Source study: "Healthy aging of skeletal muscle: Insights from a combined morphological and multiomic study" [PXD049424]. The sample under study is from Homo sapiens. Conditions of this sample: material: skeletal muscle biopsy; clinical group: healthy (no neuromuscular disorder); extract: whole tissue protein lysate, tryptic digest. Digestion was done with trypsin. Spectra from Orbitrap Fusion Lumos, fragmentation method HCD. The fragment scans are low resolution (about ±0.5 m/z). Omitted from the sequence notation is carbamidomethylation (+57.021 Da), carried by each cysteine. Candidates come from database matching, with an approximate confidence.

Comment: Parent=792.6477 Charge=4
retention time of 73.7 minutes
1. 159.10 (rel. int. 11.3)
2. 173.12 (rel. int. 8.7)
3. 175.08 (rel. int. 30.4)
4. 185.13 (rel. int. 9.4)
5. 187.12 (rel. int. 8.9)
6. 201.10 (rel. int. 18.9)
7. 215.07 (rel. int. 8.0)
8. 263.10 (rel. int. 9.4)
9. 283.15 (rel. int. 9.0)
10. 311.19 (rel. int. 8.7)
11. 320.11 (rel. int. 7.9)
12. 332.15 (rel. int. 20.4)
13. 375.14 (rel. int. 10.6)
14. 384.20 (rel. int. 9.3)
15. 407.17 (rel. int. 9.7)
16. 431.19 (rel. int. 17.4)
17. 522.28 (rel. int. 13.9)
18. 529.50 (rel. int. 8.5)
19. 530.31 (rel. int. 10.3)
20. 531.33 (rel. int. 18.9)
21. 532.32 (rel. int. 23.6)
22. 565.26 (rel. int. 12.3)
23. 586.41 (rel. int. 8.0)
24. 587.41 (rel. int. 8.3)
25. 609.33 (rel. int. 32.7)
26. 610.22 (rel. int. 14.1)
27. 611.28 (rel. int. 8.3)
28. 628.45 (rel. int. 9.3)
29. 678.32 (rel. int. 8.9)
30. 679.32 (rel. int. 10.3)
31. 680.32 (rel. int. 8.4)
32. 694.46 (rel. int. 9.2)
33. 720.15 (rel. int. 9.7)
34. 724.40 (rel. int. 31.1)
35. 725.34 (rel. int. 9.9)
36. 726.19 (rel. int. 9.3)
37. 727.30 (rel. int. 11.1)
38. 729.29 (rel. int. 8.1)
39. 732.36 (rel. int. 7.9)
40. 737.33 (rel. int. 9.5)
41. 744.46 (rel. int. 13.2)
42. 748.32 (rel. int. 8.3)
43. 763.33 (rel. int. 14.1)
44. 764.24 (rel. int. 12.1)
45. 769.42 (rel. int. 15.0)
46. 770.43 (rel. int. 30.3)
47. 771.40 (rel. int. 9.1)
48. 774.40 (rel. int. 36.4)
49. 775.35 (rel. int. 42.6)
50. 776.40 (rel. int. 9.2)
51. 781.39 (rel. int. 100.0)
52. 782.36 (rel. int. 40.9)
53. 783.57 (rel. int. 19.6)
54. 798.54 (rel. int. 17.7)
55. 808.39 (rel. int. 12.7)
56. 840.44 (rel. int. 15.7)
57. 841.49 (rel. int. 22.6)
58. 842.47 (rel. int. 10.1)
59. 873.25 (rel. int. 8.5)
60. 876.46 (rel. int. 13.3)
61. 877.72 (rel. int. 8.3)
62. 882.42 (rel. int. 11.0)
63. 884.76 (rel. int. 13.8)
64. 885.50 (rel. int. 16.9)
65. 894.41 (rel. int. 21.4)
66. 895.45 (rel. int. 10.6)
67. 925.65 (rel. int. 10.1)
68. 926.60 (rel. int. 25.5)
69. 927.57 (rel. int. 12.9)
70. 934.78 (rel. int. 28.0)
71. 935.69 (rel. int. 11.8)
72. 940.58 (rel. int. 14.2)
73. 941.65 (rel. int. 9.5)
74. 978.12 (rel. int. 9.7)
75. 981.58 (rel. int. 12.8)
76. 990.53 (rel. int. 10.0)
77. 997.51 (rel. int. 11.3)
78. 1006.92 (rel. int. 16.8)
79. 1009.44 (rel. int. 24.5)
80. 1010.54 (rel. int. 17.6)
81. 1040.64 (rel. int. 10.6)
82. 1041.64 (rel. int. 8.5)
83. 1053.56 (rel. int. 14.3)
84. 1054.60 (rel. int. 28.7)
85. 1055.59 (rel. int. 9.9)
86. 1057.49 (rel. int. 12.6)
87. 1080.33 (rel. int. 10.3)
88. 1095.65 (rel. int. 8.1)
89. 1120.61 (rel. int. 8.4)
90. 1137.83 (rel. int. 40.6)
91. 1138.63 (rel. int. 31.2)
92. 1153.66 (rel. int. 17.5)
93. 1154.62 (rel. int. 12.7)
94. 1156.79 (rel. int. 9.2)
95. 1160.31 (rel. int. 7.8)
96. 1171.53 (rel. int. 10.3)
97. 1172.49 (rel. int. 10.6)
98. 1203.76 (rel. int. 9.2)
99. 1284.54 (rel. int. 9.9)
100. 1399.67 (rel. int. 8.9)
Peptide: IEGHQLTYDNINKLEVSGFDLGDSFSLR
Conf.: near certain
Lower-ranked matches: nothing close
Modified residues: none
Molecular formula: C140H215N37O47
Calculated mass: 3166.5571 Da
Cleavages seen: 15 of 27
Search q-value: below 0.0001
Protein match: Collagen alpha-1(XIX) chain (COL19A1, Q14993)
Order not fixed by the main ion series: I1-Q5, T7-D9, N12-E15, V16-S17, G18-F19, S26-L27
Fragment annotation: y1 = 175.08; b5 2+ or b3-NH3 = 283.15; y3 = 375.14; y4 = 522.28; b5 = 565.26; b10 2+ = 586.41; y5 = 609.33; y5 isotope = 610.22; b6 = 678.32; y6 = 724.40; y6 isotope = 725.34; y7-H2O = 763.33; y7 = 781.39; y7 isotope = 782.36; y8 = 894.41; y8 isotope = 895.45; b17 2+ = 978.12; y9 = 1009.44; y9 isotope = 1010.54; b9 = 1057.49; b20 2+ = 1137.83; b10 = 1171.53; b11 = 1284.54; y13 = 1399.67